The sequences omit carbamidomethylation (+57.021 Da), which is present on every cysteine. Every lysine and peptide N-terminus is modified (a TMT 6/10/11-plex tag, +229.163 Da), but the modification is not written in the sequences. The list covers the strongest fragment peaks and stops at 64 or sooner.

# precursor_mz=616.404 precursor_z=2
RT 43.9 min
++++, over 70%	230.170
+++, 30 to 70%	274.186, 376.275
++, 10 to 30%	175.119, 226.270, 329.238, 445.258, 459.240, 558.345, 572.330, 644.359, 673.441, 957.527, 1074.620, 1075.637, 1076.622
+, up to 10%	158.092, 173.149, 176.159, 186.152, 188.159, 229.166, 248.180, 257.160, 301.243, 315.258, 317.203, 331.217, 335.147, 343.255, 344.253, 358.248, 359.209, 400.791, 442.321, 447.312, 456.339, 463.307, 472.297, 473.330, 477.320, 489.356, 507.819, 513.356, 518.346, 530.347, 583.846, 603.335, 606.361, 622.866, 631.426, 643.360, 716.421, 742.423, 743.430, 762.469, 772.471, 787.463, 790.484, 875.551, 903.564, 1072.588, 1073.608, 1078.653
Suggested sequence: VLAIETK (0.90)
Modified residues: only the fixed ones | Formula: C51[13C]8H104N10[15N]2O15 | Monoisotopic mass: 1230.7953 Da | Bond coverage: 6 of 6 | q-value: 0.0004 | Protein match: Gamma-tubulin complex component 2 (TUBGCP2, Q9BSJ2) | Location: 589-595 | Order not shown by the fragments: none
Peak identities:
  230.170 whole tag
  301.243 a_1
  329.238 b_1
  376.275 y_1
  442.321 b_2
  477.320 y_2
  513.356 b_3
  606.361 y_3
  772.471 y_5-H2O
  790.484 y_5
  903.564 y_6

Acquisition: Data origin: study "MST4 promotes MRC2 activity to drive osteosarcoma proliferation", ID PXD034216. The sample was taken from Homo sapiens. Protease for the digest: trypsin. For these measurements the instrument was Orbitrap Fusion and fragmentation was done by HCD.